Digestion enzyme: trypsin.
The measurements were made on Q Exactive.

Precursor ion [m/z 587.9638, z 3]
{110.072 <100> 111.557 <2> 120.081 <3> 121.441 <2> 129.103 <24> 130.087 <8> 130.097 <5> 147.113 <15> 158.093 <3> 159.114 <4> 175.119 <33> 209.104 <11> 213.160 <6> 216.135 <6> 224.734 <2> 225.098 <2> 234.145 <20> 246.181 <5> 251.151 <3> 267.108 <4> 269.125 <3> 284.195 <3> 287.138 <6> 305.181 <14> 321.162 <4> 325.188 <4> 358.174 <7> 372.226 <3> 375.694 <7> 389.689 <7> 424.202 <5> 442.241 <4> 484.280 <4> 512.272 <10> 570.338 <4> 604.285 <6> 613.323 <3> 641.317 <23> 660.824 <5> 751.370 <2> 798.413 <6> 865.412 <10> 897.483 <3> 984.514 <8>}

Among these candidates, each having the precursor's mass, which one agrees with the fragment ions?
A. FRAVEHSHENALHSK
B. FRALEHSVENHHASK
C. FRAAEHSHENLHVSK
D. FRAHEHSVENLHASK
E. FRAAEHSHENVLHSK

FRAHEHSVENLHASK, option D.

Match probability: 0.99
Ion assignments: 110.072 is H immonium | 129.103 is y1-H2O | 641.317 is b5 | 234.145 is y2 | 147.113 is y1 | 305.181 is y3 | 209.104 is internal AH | 865.412 is b7 | 512.272 is b4 | 130.087 is y1-NH3 | 984.514 is y9 | 389.689 is b6++ | 604.285 is b10++ | 798.413 is y7 | 216.135 is y2-H2O | 424.202 is b7-H2O++ | 660.824 is b11++ | 321.162 is b5++ | 484.280 is a4 | 442.241 is y4 | 267.108 is internal HE | 897.483 is y8 | 251.151 is internal LH | 120.081 is F immonium | 613.323 is a5 | 225.098 is internal HS